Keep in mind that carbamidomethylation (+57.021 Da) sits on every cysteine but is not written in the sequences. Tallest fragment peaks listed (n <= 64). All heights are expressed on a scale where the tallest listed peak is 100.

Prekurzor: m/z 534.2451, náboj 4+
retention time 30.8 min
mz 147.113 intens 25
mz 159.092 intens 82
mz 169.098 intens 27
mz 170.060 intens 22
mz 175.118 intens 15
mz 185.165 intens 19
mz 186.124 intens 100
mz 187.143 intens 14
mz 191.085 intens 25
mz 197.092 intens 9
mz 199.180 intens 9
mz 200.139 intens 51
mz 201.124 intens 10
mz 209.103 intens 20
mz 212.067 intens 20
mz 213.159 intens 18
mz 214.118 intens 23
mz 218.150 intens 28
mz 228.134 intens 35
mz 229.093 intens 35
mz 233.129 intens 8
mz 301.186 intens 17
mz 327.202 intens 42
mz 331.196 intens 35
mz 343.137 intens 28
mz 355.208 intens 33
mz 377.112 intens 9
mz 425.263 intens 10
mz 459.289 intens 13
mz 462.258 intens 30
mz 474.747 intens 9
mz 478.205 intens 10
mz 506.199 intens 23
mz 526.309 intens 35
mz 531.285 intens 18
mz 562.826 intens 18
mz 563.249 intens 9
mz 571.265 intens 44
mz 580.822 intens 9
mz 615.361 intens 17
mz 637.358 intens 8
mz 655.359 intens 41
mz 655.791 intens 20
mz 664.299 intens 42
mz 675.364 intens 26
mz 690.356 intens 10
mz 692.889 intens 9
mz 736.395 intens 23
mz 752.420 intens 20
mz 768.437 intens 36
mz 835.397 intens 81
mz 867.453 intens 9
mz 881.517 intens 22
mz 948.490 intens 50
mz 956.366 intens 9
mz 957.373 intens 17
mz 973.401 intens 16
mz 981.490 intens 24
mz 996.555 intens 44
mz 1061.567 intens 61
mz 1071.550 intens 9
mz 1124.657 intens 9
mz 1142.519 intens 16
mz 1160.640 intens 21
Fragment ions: y1+ = 147.113 | W immonium = 159.092 | y2-H2O+ = 200.139 | y2-NH3+ = 201.124 | b2-NH3+ = 212.067 | y2+ = 218.150 | b2+ = 229.093 | b3+ = 343.137 | y3+ = 355.208 | a4+ = 478.205 | b4+ = 506.199 | y9++ = 571.265 | y5+ = 615.361 | y10-NH3++ = 655.791 | y10++ = 664.299 | y6+ = 752.420 | y7+ = 867.453 | y8+ = 981.490
Candidate sequences:
1. NNNYSTIWCNDHFIHAK: 99%
Formula: C94H132N28O28S
Theoretical neutral mass: 2132.9487 Da
Precursor mass error: +1.2 ppm
Bond coverage: 12 of 16
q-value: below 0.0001
Protein match: Pre-mRNA-splicing factor ATP-dependent RNA helicase PRP16 (DHX38, Q92620)
Position in protein: 1020-1036
Protein's organism: Homo sapiens

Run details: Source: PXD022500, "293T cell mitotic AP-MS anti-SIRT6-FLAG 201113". The sample comes from Homo sapiens. Recorded for this sample: strain: HEK293T; material: cells; treatment: paclitaxel (mitotic arrest); time: mitosis; medium: DMEM with 10% fetal bovine serum; extract: anti-FLAG immunoprecipitation, in-gel digest. Proteins were subjected to digestion with trypsin. Acquisition: HCD on Q Exactive HF.